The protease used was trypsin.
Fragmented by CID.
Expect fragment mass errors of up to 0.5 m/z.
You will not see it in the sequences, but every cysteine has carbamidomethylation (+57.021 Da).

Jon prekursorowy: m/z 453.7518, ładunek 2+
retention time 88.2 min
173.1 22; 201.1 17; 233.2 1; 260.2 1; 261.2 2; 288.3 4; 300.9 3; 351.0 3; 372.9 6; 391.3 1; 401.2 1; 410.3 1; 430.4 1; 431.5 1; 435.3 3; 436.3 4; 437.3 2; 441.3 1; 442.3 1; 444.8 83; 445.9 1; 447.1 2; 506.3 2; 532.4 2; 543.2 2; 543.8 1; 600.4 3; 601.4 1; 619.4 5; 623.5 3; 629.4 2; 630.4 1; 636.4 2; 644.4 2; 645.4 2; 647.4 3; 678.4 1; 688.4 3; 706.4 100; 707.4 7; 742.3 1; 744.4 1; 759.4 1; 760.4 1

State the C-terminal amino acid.
Lysine, symbol K.

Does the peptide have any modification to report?
No, nothing to report.

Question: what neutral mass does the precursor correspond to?
A neutral mass of 905.489 Da follows from (m/z − 1.00728) × 2.

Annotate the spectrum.
a2 = 173.1, b2 = 201.1, b3 = 288.3, p-H2O^2 = 444.8, y4 = 506.3, y5 = 619.4, b6 = 629.4, y6-H2O = 688.4, y6 = 706.4, y6 iso1 = 707.4

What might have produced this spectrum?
{"SLSLDLMK": "99%"}